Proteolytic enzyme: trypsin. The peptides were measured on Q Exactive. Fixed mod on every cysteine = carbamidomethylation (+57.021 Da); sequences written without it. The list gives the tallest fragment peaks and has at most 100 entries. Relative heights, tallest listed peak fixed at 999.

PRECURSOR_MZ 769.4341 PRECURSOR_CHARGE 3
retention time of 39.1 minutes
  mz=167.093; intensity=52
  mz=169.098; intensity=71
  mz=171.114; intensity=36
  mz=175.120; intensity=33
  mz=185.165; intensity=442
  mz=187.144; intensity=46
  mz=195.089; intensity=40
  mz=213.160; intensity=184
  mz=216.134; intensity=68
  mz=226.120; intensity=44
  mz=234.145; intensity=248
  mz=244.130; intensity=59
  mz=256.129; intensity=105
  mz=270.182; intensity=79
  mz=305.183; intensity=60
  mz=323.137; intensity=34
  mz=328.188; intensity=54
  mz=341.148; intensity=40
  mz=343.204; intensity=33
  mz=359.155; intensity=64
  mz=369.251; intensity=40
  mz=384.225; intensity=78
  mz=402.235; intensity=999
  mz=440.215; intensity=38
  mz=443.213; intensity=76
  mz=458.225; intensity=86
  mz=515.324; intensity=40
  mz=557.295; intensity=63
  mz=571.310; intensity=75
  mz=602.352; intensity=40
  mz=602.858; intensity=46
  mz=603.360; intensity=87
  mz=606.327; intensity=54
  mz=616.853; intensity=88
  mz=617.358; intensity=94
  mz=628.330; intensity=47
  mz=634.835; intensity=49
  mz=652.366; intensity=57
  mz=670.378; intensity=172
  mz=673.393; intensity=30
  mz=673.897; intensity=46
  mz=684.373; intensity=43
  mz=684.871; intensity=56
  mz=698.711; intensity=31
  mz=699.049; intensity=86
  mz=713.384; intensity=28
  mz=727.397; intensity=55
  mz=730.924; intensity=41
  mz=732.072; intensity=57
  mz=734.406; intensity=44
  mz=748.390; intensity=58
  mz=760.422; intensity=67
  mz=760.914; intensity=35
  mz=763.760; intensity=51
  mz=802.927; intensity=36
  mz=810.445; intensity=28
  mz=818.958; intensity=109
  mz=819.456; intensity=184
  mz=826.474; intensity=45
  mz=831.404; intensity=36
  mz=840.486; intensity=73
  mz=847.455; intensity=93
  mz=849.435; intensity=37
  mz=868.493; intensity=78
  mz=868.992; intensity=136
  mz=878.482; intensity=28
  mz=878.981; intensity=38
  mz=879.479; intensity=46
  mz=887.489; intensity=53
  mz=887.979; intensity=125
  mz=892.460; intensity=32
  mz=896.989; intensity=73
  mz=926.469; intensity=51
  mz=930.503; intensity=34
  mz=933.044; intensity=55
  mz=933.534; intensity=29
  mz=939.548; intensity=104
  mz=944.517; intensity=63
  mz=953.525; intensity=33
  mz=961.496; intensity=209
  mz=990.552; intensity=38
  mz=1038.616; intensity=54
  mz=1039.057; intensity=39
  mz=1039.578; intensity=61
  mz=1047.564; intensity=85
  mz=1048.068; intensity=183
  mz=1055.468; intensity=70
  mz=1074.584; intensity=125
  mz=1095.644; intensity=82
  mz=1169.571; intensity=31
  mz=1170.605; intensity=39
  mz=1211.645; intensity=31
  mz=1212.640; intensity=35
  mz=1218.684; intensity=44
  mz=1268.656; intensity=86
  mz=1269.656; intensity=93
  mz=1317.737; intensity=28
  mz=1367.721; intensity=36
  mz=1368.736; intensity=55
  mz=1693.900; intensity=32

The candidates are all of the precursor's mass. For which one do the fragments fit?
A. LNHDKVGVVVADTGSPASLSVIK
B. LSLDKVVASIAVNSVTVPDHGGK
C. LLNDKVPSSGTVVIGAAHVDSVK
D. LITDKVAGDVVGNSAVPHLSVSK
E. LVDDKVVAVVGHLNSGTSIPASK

E

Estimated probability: 99%
Identified fragments: 167.09 (internal-GH-28); 169.10 (internal-PA); 171.11 (internal-VA); 185.17 (a2); 195.09 (internal-GH); 213.16 (b2); 216.13 (y2-18); 234.15 (y2); 244.13 (internal-DK); 256.13 (internal-PAS); 270.18 (internal-VVA); 305.18 (y3); 328.19 (b3); 359.16 (internal-DDK); 369.25 (internal-VVAV); 384.23 (y4-18); 402.24 (y4); 443.21 (b4); 458.23 (internal-VDDK); 515.32 (y5); 571.31 (b5); 602.35 (y6); 606.33 (y12(2+)); 616.85 (b12(2+)); 617.36 (b12(2+) isotope); 634.84 (y13(2+)); 652.37 (b6-18); 670.38 (b6); 673.39 (b13(2+)); 673.90 (b13(2+) isotope); 684.37 (y14(2+)); 684.87 (y14(2+) isotope); 698.71 (y21(3+)); 760.42 (y8); 760.91 (y16-17(2+)); 763.76 (precursor-17(3+)); 810.45 (y17-17(2+)); 818.96 (y17(2+)); 819.46 (y17(2+) isotope); 840.49 (b8); 847.46 (y9); 868.49 (y18(2+)); 868.99 (y18(2+) isotope); 887.49 (b18-18(2+)); 887.98 (b18-17(2+)); 939.55 (b9); 944.52 (b19-17(2+)); 961.50 (y10); 1038.62 (b10); 1039.06 (y21-17(2+)); 1047.56 (y21(2+)); 1048.07 (y21(2+) isotope); 1074.58 (y11); 1095.64 (b11); 1211.65 (y12); 1212.64 (y12 isotope); 1268.66 (y13); 1269.66 (y13 isotope); 1367.72 (y14); 1368.74 (y14 isotope)